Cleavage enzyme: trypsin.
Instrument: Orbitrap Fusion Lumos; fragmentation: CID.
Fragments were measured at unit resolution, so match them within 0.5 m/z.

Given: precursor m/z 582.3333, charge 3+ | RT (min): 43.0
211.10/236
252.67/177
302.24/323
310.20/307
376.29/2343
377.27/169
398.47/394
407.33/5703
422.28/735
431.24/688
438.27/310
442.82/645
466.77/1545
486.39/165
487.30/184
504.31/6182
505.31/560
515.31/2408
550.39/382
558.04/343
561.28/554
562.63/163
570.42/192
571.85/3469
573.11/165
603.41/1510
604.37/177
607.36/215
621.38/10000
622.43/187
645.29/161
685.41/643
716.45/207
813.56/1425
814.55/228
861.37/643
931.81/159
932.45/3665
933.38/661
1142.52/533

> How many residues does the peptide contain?
Residues: 12.

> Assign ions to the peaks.
376.29 y1 +K(tmt); 504.31 y2 +Q; 603.41 y3 +V; 302.24 y3 2+; 716.45 y4 +L; 813.56 y5 +P; 407.33 y5 2+; 442.82 y6 2+ +A; 645.29 b4; 861.37 b6 +SE; 431.24 b6 2+; 932.45 b7 +A; 466.77 b7 2+; 515.31 b8 2+ +P; 1142.52 b9 +L; 571.85 b9 2+; 621.38 b10 2+ +V; 422.28 b6-H2O 2+; 377.27 y1 M+1; 505.31 y2 M+1; 604.37 y3 M+1; 814.55 y5 M+1; 933.38 b7 M+1

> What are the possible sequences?
(tmt)-QAESSEAPLVQK(tmt)
Chance of being right: 99%

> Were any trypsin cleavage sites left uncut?
Zero missed sites.

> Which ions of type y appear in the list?
y1, y2, y3, y4, y5 and y6.

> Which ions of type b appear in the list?
b4, b6, b7, b8, b9 and b10.